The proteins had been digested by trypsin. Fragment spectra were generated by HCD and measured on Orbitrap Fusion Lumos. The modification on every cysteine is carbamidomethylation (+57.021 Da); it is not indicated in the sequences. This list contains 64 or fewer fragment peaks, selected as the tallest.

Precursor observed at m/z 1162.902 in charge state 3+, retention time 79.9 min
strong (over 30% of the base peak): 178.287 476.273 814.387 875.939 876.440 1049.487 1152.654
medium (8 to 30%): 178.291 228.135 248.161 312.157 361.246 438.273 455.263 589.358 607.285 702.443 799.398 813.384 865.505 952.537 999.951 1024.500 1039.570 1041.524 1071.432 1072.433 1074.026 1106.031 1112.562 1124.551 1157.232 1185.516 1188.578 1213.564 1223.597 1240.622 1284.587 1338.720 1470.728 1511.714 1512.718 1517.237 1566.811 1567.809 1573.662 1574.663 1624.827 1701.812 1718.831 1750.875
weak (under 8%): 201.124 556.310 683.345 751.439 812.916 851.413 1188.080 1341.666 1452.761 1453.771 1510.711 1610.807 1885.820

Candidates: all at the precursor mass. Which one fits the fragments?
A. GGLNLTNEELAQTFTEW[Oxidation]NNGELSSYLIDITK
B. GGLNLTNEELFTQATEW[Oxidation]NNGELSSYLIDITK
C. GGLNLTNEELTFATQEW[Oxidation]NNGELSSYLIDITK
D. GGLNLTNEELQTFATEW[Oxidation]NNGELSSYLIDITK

Choose A, GGLNLTNEELAQTFTEW[Oxidation]NNGELSSYLIDITK. b and y ions matched: 23 for A, 20 for B, 19 for C and 19 for D.

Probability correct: 0.90
Fragment ions: 248.161 -> y(2); 361.246 -> y(3); 476.273 -> y(4); 589.358 -> y(5); 702.443 -> y(6); 865.505 -> y(7); 952.537 -> y(8); 1039.570 -> y(9); 1152.654 -> y(10); 1338.720 -> y(12); 1452.761 -> y(13); 1566.811 -> y(14); 1188.080 -> y(20)^2; 1223.597 -> y(21)^2; 228.135 -> b(3); 455.263 -> b(5); 556.310 -> b(6); 799.398 -> b(8); 1041.524 -> b(10); 1112.562 -> b(11); 1240.622 -> b(12); 1341.666 -> b(13); 1718.831 -> b(16); 1750.875 -> y(15)-H2O; 875.939 -> y(15)-H2O^2; 1024.500 -> b(10)-NH3; 1470.728 -> b(14)-H2O; 1701.812 -> b(16)-NH3; 1157.232 -> parent-NH3^3; 201.124 -> LS internal; 876.440 -> y(15)-H2O^2 M+1; 1188.578 -> y(20)^2 M+1; 1453.771 -> y(13) M+1; 1567.809 -> y(14) M+1